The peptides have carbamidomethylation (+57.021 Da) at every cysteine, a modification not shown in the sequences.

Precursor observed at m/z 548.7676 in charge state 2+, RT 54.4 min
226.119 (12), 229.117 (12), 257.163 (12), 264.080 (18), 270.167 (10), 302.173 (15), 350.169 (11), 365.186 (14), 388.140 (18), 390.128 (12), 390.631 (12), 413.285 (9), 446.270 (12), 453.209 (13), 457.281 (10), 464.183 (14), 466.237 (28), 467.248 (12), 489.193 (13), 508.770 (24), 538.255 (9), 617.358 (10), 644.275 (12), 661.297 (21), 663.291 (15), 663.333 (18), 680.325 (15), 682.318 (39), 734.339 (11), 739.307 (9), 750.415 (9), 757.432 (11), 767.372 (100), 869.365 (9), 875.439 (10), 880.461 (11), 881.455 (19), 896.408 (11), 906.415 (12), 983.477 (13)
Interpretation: TDLSNIYDR [confident, 99%]
Modifications: none | Mass error: +0.9 ppm | Backbone bonds with an ion: 4 of 8 | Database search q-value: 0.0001 | From protein: TBC domain-containing protein C215.01 (SPBC215.01, O43048) | Location: 521-529
Ions assigned:
302.173  a_3
453.209  y_3
680.325  y_5
767.372  y_6
880.461  y_7

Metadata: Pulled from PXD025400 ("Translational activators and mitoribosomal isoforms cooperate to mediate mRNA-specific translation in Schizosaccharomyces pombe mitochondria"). The sample comes from Schizosaccharomyces pombe 927. Anti-cMyc immunoprecipitation from mitochondria (Mg2+), short SDS-PAGE migration, Coomassie staining, in-gel trypsin digestion; nanoElute C18 Aurora column 100 min gradient, timsTOF Pro PASEF DDA, m/z 100-1700. Conditions of this sample: material: mitochondria; extract: anti-cMyc immunoprecipitate. The proteins were cleaved with trypsin. Spectra were acquired on timsTOF Pro.